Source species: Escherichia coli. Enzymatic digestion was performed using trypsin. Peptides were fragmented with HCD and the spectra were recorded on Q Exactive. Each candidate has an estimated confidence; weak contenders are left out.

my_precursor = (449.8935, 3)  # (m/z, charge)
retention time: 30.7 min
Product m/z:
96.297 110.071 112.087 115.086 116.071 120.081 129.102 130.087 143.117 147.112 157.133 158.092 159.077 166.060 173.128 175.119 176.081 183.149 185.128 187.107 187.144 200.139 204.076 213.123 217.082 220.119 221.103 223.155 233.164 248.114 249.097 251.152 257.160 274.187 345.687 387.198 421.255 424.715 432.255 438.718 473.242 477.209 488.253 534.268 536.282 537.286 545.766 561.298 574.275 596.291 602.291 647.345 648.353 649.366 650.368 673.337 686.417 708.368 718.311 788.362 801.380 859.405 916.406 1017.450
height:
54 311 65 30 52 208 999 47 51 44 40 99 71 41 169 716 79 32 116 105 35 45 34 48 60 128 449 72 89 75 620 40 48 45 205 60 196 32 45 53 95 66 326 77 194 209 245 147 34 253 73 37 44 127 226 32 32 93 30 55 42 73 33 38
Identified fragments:
m/z 175.119: y1 +R
m/z 387.198: y3 +PD
m/z 534.268: y4 +F
m/z 345.687: y5(2+) +R
m/z 438.718: y7(2+) +AD
m/z 488.253: y8(2+) +V
m/z 545.766: y9(2+) +D
m/z 596.291: y10(2+) +T
m/z 158.092: y1-17
m/z 673.337: y5-17
m/z 788.362: y6-17
m/z 859.405: y7-17
m/z 129.102: a1
m/z 217.082: TD internal
m/z 112.087: imm R-17
m/z 120.081: imm F
Top candidate: [+57.0215]-VTDVADRFPDR (moderate)